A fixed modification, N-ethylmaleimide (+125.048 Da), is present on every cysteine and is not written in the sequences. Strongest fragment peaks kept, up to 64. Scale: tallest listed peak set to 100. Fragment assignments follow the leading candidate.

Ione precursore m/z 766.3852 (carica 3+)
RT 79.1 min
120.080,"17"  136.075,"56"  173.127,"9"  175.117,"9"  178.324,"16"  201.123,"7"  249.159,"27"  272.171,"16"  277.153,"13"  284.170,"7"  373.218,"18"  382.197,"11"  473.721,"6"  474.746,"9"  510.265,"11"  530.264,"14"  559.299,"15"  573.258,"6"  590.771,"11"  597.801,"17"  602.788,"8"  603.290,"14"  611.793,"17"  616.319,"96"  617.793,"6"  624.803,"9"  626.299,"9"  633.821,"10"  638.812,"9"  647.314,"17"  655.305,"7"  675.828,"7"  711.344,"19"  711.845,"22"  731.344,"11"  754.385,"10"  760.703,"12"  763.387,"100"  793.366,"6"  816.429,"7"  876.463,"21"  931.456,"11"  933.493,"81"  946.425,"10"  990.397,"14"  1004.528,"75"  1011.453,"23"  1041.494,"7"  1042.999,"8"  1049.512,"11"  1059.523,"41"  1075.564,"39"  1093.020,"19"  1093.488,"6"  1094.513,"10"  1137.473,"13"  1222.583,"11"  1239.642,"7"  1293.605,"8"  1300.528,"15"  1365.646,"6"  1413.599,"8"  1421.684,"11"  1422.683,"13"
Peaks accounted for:
175.117 y1 +R
272.171 y2 +P
373.218 y3 +T
559.299 y4 +W
616.319 y5 +G
763.387 y6 +F
382.197 y6²⁺
876.463 y7 +L
933.493 y8 +G
1004.528 y9 +A
1075.564 y10 +A
201.123 b2 +LS
816.429 b9
931.456 b10 +D
1059.523 b11 +Q
530.264 b11²⁺
1222.583 b12 +Y
611.793 b12²⁺
1293.605 b13 +A
647.314 b13²⁺
1421.684 b15 +AG
711.344 b15²⁺
602.788 b12-H2O²⁺
173.127 a2
760.703 parent-NH3³⁺
603.290 PHGPVD internal
120.080 imm. F
136.075 imm. Y
711.845 b15²⁺ isotope
1422.683 b15 isotope
Candidate peptides:
- LSGAPHGPVDQYAAGLFGWTPR, probability 99%
PTMs: none; Theoretical neutral mass: 2296.1389 Da; Matched intensity: 69%; Backbone bonds with an ion: 14 of 21; Order taken from the database: L1-S2, G3-V9

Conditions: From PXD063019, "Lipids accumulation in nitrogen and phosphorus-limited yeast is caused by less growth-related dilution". Species in the dataset: Yarrowia lipolytica and Rhodotorula toruloides. Protein cleavage by trypsin. Fragmentation type: HCD.